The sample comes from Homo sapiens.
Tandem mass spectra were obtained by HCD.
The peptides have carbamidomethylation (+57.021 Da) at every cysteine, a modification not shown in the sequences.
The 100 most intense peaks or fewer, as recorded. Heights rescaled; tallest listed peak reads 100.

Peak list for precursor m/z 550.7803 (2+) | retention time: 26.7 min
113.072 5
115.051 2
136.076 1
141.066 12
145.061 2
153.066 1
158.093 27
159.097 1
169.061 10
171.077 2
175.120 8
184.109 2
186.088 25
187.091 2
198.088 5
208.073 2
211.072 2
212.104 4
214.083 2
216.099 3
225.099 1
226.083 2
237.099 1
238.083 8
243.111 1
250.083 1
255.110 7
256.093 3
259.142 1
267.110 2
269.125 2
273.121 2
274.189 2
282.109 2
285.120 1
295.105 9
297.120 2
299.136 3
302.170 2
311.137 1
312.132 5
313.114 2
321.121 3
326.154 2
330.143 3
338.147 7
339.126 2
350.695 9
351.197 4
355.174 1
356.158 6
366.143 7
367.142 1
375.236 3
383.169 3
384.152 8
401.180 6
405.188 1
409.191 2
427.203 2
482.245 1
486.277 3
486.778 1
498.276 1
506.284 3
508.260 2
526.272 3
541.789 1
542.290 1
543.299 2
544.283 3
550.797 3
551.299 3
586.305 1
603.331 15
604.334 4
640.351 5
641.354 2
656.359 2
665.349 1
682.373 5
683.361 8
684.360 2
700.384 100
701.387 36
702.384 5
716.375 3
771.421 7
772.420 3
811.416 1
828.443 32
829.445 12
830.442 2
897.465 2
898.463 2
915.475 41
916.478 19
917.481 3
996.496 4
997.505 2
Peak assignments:
- 145.061: int SG
- 158.093: a2
- 159.097: a2 M+1
- 169.061: b2-NH3
- 175.120: y1
- 186.088: b2
- 187.091: b2 M+1
- 198.088: int ASG-H2O
- 216.099: int ASG
- 255.110: b3-H2O
- 256.093: b3-NH3
- 273.121: b3
- 274.189: y2
- 302.170: y5²⁺
- 312.132: b4-H2O
- 313.114: b4-NH3
- 326.154: int PPM
- 330.143: b4
- 350.695: y6²⁺
- 351.197: y6²⁺ M+1
- 375.236: y3
- 383.169: b5-H2O
- 384.152: b5-NH3
- 401.180: b5
- 427.203: int PPMT
- 526.272: int PPMTV
- 586.305: y5-NH3
- 603.331: y5
- 604.334: y5 M+1
- 682.373: y6-H2O
- 683.361: y6-NH3
- 684.360: y6-NH3 M+1
- 700.384: y6
- 701.387: y6 M+1
- 702.384: y6 M+2
- 771.421: y7
- 772.420: y7 M+1
- 811.416: y8-NH3
- 828.443: y8
- 829.445: y8 M+1
- 830.442: y8 M+2
- 897.465: y9-H2O
- 898.463: y9-H2O M+1
- 915.475: y9
- 916.478: y9 M+1
- 917.481: y9 M+2
Peptide call: NASGAPPMTVR [0.99]
Precursor mass error: +1.5 ppm; Bond coverage: 8 of 10; Protein match: TBC1 domain family member 22B (TBC1D22B, Q9NU19); Taxon: Homo sapiens; Residues the ladder does not order: N1-A2, P7-M8